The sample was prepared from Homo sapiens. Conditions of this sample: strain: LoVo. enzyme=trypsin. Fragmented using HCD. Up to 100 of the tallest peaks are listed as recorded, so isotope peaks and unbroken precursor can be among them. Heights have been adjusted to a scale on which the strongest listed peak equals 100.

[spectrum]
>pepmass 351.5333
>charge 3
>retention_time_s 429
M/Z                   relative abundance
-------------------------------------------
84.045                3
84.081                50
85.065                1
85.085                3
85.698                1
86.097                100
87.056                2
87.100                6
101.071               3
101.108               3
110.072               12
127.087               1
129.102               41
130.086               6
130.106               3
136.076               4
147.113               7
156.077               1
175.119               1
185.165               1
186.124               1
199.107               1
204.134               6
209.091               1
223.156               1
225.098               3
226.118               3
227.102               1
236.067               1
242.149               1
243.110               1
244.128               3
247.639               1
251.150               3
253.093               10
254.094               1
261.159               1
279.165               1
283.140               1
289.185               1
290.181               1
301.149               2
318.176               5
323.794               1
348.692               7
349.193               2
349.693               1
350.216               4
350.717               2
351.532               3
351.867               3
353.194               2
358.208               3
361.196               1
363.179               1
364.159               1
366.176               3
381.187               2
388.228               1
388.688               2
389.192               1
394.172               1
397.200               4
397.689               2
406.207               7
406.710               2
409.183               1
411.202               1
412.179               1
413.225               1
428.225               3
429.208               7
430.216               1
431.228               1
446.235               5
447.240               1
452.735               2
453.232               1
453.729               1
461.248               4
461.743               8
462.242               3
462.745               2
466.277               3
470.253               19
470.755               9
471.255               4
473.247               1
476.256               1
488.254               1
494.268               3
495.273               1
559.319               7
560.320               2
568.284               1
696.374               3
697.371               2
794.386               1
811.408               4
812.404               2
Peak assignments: 147.113 [y1 +K], 204.134 [y2 +G], 318.176 [y3 +N], 446.235 [y4 +Q], 559.319 [y5 +I], 696.374 [y6 +H], 348.692 [y6^2+], 811.408 [y7 +D], 406.207 [y7^2+], 470.253 [y8^2+ +K], 494.268 [b4], 247.639 [b4^2+], 129.102 [y1-H2O], 130.086 [y1-NH3], 186.124 [y2-H2O], 301.149 [y3-NH3], 428.225 [y4-H2O], 429.208 [y4-NH3], 794.386 [y7-NH3], 397.200 [y7-H2O^2+], 397.689 [y7-NH3^2+], 461.248 [y8-H2O^2+], 461.743 [y8-NH3^2+], 476.256 [b4-H2O], 466.277 [a4], 351.532 [precursor^3+], 223.156 [internal HI-CO], 225.098 [internal DH-CO], 242.149 [internal IQ], 243.110 [internal QN], 244.128 [internal KD], 251.150 [internal HI], 253.093 [internal DH], 366.176 [internal DHI], 381.187 [internal KDH], 84.045 [immonium Q-NH3], 84.081 [immonium K-NH3], 86.097 [immonium L/I], 87.056 [immonium N], 101.071 [immonium Q], 101.108 [immonium K], 110.072 [immonium H], 85.085 [immonium K-NH3 iso1], 87.100 [immonium L/I iso1], 130.106 [y1-H2O iso1], 254.094 [internal DH iso1], 349.193 [y6^2+ iso1], 349.693 [y6^2+ iso2], 351.867 [precursor^3+ iso1], 406.710 [y7^2+ iso1], 430.216 [y4-NH3 iso1], 447.240 [y4 iso1], 462.242 [y8-NH3^2+ iso1], 462.745 [y8-NH3^2+ iso2], 470.755 [y8^2+ iso1], 471.255 [y8^2+ iso2], 495.273 [b4 iso1], 560.320 [y5 iso1], 697.371 [y6 iso1], 812.404 [y7 iso1]
Top candidate: IKDHIQNGK
Reliability: near certain
Molecular formula: C45H77N15O14 | Theoretical neutral mass: 1051.5774 Da | Precursor error: +0.6 ppm | Intensity explained: 89% | From protein: Nucleolar RNA helicase 2 (DDX21, Q9NR30) | Organism: Homo sapiens | Observed mass: 1051.578 Da | Stretches of unproven order: none